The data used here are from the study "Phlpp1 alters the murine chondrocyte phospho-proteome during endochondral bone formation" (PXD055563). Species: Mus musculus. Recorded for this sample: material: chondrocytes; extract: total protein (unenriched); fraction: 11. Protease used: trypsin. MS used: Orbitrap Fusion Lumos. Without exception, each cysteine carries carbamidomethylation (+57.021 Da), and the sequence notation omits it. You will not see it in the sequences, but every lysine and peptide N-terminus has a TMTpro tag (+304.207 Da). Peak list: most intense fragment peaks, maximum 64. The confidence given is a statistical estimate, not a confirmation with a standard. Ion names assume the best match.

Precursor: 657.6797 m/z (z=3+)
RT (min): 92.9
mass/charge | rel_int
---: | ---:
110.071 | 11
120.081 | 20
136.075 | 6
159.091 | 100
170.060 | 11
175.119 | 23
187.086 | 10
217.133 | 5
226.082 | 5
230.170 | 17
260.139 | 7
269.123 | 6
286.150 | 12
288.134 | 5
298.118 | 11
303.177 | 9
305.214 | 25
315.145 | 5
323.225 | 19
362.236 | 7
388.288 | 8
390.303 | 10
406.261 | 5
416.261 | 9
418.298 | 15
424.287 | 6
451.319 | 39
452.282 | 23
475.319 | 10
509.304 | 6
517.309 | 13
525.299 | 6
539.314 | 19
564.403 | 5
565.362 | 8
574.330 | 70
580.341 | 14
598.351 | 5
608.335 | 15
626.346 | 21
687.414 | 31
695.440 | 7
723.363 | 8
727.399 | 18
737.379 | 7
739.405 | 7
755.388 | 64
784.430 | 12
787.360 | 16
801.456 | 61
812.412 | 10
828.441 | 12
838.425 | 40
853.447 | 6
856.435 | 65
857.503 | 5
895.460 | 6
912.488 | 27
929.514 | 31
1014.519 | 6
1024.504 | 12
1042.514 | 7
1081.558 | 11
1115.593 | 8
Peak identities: immonium F = 120.081; immonium W = 159.091; y1 = 175.119; internal-TW-28 = 260.139; y2-17 = 286.150; internal-TW = 288.134; y2 = 303.177; cleaved tag = 305.214; internal-WQ = 315.145; y3 = 416.261; a1 = 424.287; b1 = 452.282; y4 = 517.309; b2 = 539.314; y5 = 574.330; a3 = 598.351; b3-18 = 608.335; b3 = 626.346; y6 = 687.414; b4-18 = 737.379; b4 = 755.388; y7-17 = 784.430; y7 = 801.456; a5 = 828.441; b5-18 = 838.425; b5 = 856.435; y8-17 = 912.488; y8 = 929.514; a6 = 1014.519; b6-18 = 1024.504; b6 = 1042.514; y9 = 1115.593
Top candidate: FSSETWQNLGTLQR 99%
Mass error: -0.5 ppm
Matched intensity: 70%
Cleavages seen: 13 of 13
Organism: Mus musculus
Precursor neutral mass: 1970.017 Da
Order not fixed by the main ion series: none